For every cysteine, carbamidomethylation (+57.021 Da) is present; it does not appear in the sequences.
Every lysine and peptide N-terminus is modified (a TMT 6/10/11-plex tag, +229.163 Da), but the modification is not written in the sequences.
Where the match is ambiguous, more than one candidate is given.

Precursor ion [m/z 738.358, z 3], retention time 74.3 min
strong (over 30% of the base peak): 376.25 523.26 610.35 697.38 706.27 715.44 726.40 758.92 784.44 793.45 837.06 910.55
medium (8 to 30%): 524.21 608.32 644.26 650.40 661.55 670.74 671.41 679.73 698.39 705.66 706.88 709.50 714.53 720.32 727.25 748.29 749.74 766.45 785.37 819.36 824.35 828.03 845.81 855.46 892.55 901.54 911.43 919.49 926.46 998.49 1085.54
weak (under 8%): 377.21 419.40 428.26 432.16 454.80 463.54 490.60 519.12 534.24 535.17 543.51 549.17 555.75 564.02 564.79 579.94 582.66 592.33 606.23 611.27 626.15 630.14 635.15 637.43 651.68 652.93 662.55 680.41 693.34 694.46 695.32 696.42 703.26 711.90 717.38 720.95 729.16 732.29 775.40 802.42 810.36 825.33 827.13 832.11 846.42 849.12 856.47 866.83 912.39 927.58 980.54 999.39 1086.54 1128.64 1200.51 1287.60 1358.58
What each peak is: 376.25 (y_1), 377.21 (y_1 M+1), 523.26 (y_2), 524.21 (y_2 M+1), 549.17 (b_3), 564.79 (y_9^2), 608.32 (y_10^2), 610.35 (y_3), 611.27 (y_3 M+1), 644.26 (b_11^2), 650.40 (b_4), 670.74 (b_12-18^2), 679.73 (b_12^2), 695.32 (y_12^2), 697.38 (y_4), 698.39 (y_4 M+1), 706.27 (b_13-18^2), 715.44 (b_13^2), 749.74 (b_14-18^2), 758.92 (b_14^2), 766.45 (y_5-18), 784.44 (y_5), 785.37 (y_5 M+1), 793.45 (b_15-18^2), 802.42 (b_15^2), 824.35 (b_6), 825.33 (b_6 M+1), 837.06 (b_16-18^2), 845.81 (b_16^2), 855.46 (y_6), 856.47 (y_6 M+1), 910.55 (b_17-18^2), 919.49 (b_17^2), 926.46 (y_7), 927.58 (y_7 M+1), 998.49 (b_8), 999.39 (b_8 M+1), 1085.54 (b_9), 1086.54 (b_9 M+1), 1128.64 (y_9), 1200.51 (b_10), 1287.60 (b_11), 1358.58 (b_12)
Best hit: GFDTSSSSSN(+0.98)SAASSSFK (98%)
PTMs: deamidation on N10; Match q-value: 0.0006; Source protein: Nuclear pore complex protein Nup153 (NUP153, P49790); Measured neutral mass: 2212.052 Da

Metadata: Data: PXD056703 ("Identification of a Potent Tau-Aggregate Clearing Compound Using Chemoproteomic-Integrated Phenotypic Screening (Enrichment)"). The biological source of the sample is Homo sapiens. Chemoproteomic target identification for a tau-aggregate clearing compound: SH-SY5Y cells were treated with photoaffinity/alkyne probe compounds with or without excess competitor compound, and probe-labelled proteins were enriched and quantified by TMT multiplexing. The study aims to find the protein targets (e.g. ER thioredoxin-domain proteins) that mediate tau aggregate clearance. Experimental condition: strain: SH-SY5Y; material: cell lysate; extract: streptavidin enrichment of probe-labelled proteins. Protease used: trypsin. MS2 spectra: CID, acquired on Orbitrap Fusion Lumos. Fragments were measured at unit resolution, so match them within 0.5 m/z.